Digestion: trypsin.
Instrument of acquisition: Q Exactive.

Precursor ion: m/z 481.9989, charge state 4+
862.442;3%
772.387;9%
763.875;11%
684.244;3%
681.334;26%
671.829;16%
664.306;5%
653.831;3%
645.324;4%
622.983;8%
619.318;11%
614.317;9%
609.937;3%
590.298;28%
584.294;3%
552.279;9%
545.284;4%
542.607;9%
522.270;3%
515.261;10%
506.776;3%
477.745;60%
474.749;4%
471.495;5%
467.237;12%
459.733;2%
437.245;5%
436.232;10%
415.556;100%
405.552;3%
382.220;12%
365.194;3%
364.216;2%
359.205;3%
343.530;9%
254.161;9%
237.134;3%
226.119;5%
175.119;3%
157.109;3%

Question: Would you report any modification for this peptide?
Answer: No.

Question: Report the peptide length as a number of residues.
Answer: Number of residues: 16.

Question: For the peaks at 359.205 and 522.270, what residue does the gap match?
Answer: Taking the difference yields 163.065, in agreement with tyrosine (Y), residue mass 163.063.

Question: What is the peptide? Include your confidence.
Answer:
1. RPQPSDSERPRPYSPR: secure

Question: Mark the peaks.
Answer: y10^3 = 415.556; precursor-NH3^4 = 477.745; y15^3 = 590.298; b6 = 681.334; y11-NH3^2 = 671.829; b3 = 382.220; y13-NH3^2 = 763.875; y5 = 619.318; y13^3 = 515.261; b11^3 = 436.232; y10-NH3^2 = 614.317; b2 = 254.161; y13^2 = 772.387; y8^3 = 343.530; b6-NH3 = 664.306; PQ internal = 226.119; b11-NH3^2 = 645.324; b15^3 = 584.294; b2-NH3 = 237.134; b3-NH3 = 365.194; y3 = 359.205; y4 = 522.270; y1-H2O = 157.109; b11^2 = 653.831; y1 = 175.119; b3-H2O = 364.216

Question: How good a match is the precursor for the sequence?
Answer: The m/z calculates to 481.9989, so the error is +0.1 ppm.

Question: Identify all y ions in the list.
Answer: y1, y3, y4, y5, y8, y10, y13 and y15.

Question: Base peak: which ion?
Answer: The peak at m/z 415.556 is assigned to y10^3, which represents the last 10 residues (SERPRPYSPR), charge 3+.

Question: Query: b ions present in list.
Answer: b2, b3, b6, b11 and b15.